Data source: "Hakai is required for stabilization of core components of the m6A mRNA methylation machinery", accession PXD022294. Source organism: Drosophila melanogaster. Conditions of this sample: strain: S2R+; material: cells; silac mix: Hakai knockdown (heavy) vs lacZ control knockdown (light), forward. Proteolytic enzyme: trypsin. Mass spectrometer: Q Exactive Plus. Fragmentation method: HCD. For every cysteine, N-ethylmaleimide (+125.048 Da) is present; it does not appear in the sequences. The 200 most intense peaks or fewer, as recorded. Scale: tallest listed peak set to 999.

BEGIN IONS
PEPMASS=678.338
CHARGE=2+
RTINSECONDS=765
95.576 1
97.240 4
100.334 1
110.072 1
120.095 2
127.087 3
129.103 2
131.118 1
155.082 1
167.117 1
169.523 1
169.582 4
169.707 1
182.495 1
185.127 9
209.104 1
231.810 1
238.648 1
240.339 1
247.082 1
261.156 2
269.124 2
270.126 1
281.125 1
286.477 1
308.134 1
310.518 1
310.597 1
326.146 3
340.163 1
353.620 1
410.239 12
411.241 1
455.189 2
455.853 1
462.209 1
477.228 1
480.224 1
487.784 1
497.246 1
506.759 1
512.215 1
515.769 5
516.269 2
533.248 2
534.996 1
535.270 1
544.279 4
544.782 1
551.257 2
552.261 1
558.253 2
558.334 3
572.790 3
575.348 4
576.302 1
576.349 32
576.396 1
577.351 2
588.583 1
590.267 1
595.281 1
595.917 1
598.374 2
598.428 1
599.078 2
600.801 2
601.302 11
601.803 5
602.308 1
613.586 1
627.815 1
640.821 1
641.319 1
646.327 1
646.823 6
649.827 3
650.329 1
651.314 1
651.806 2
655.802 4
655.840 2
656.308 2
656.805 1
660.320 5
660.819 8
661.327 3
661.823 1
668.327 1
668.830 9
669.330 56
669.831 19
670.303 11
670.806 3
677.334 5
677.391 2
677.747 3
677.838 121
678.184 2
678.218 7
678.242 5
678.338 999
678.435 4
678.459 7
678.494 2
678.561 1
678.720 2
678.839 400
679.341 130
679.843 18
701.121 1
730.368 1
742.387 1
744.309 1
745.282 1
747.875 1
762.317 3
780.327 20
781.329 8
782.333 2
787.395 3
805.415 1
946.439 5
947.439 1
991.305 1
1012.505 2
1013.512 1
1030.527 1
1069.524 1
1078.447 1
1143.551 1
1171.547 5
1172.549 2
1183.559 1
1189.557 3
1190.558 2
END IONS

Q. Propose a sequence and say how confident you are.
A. GPGGGPGAGGDR[Label:13C(6)15N(4)]PQR[Label:13C(6)15N(4)]
Assignment confidence: 99%
Close rivals: none

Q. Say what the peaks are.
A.
- y1+, 185.127
- y3+, 410.239
- y4+, 576.349
- y7+, 805.415
- y10+, 1030.527
- y10++, 515.769
- y11++, 544.279
- y12++, 572.790
- y13++, 601.302
- y14++, 649.827
- b2+, 155.082
- b4+, 269.124
- b5+, 326.146
- b7+, 480.224
- b8+, 551.257
- b11+, 780.327
- b12+, 946.439
- b14+, 1171.547
- y1-H2O+, 167.117
- y4-H2O+, 558.334
- y10-H2O++, 506.759
- y11-H2O++, 535.270
- y14-H2O++, 640.821
- b5-H2O+, 308.134
- b7-H2O+, 462.209
- b8-H2O+, 533.248
- b9-H2O+, 590.267
- b11-H2O+, 762.317
- a2+, 127.087
- a14+, 1143.551
- parent-H2O++, 669.330
- parent++, 678.338
- int(PGAGG), 340.163
- int(PGAGGD), 455.189
- b4+ iso1, 270.126
- y3+ iso1, 411.241
- y10++ iso1, 516.269
- y11++ iso1, 544.782
- b8+ iso1, 552.261
- y4+ iso1, 577.351
- y13++ iso1, 601.803
- y13++ iso2, 602.308
- y14-H2O++ iso1, 641.319
- y14++ iso1, 650.329
- parent-H2O++ iso1, 669.831
- b11+ iso1, 781.329
- b11+ iso2, 782.333
- b12+ iso1, 947.439
- b14+ iso1, 1172.549

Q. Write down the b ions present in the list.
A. b2, b4, b5, b7, b8, b11, b12 and b14.

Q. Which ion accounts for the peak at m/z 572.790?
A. At m/z 572.790 the ion is y12++, which denotes the last 12 residues (GGPGAGGDRPQR), charge 2+.

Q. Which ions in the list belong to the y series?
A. y1, y3, y4, y7, y10, y11, y12, y13 and y14.

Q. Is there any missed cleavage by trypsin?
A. None present.